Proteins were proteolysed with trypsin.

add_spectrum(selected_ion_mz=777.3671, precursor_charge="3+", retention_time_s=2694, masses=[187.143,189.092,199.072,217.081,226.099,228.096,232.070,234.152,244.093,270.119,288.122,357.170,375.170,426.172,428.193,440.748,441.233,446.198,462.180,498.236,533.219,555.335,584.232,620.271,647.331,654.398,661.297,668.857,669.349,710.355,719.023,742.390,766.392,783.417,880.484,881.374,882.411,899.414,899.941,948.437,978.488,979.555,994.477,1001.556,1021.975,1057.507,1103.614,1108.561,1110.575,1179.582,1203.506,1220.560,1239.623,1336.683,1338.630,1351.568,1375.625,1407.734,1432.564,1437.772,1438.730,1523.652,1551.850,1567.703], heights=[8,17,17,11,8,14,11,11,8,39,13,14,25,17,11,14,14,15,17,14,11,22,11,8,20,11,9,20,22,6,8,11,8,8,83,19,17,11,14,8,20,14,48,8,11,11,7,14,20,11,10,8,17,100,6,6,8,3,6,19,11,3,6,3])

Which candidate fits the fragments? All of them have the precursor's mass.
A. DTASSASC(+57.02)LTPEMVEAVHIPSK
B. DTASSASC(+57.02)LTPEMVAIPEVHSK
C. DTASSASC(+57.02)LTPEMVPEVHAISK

C, namely DTASSASC(+57.02)LTPEMVPEVHAISK. b and y ions matched: 19 for A, 19 for B and 22 for C.

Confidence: 99%
Interpreted peaks:
189.092	a2
199.072	b2-H2O
217.081	b2
234.152	y2
270.119	b3-H2O
288.122	b3
375.170	int(C(+57.02)LT)
440.748	y8 2+
441.233	int(LTPE)
462.180	b5
533.219	b6
555.335	y5
620.271	b7
654.398	y6
668.857	y12 2+
669.349	y12 2+ isotope
710.355	y13-H2O 2+
766.392	y7-NH3
783.417	y7
880.484	y8
899.414	y16 2+
978.488	y18 2+
979.555	y9
1021.975	y19 2+
1057.507	y20 2+
1110.575	y10
1239.623	y11
1336.683	y12
1351.568	b13
1432.564	b14-H2O
1437.772	y13